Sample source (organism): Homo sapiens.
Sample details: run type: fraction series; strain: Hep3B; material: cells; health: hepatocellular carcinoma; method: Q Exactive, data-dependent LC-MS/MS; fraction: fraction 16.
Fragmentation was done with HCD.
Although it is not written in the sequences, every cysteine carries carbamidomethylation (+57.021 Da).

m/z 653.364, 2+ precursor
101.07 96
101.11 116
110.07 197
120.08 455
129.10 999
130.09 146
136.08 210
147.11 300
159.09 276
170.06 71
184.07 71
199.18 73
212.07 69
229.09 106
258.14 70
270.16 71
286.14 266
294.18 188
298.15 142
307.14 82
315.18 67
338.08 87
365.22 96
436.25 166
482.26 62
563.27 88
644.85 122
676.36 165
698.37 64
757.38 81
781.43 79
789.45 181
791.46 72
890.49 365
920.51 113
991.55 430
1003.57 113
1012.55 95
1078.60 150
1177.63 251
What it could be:
* KWAEELIAAFK [99%]
Mods: none | Chemical formula: C63H96N14O16 | Theoretical neutral mass: 1304.7129 Da | Explained intensity: 60% | Bonds covered: 9 of 10 | Protein's organism: Homo sapiens | Measured neutral mass: 1304.713 Da
Assigned peaks: 129.10: y1-H2O | 120.08: immonium F | 991.55: y9 | 147.11: y1 | 159.09: immonium W | 1177.63: y10 | 294.18: y2 | 436.25: y4 | 130.09: y1-NH3 | 298.15: b2-NH3 | 644.85: prec-NH3(2+) | 101.11: a1 | 920.51: y8 | 365.22: y3 | 1012.55: b9 | 757.38: b6 | 791.46: y7 | 315.18: b2